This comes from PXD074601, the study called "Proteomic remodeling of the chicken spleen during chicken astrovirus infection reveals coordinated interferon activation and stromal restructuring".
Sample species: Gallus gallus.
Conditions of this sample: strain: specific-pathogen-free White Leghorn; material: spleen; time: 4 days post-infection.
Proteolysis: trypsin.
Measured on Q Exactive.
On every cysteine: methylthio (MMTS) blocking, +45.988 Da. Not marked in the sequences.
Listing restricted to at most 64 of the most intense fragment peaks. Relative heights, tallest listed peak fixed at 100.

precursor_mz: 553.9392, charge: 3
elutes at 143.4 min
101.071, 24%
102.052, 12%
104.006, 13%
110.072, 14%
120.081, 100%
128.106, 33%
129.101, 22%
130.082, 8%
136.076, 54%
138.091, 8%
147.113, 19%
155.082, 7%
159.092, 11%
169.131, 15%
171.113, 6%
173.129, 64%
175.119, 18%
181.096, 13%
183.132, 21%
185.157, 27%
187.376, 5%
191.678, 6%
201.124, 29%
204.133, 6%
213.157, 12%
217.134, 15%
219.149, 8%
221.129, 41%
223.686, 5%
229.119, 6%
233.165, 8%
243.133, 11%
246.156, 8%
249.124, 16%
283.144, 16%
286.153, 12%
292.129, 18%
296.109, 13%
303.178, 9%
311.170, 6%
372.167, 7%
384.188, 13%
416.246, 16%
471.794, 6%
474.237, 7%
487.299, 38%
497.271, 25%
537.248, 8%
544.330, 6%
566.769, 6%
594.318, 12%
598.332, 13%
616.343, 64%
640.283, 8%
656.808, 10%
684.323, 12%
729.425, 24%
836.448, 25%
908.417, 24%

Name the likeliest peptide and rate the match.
{"VTFYQLSHFLQCK": "99%"}

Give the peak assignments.
147.113 y1, 296.109 y2, 537.248 y4, 684.323 y5, 908.417 y7, 656.808 y10 2+, 201.124 b2, 129.101 y1-H2O, 566.769 y9-NH3 2+, 173.129 a2, 372.167 internal SHF, 101.071 imm. Q, 110.072 imm. H, 120.081 imm. F, 136.076 imm. Y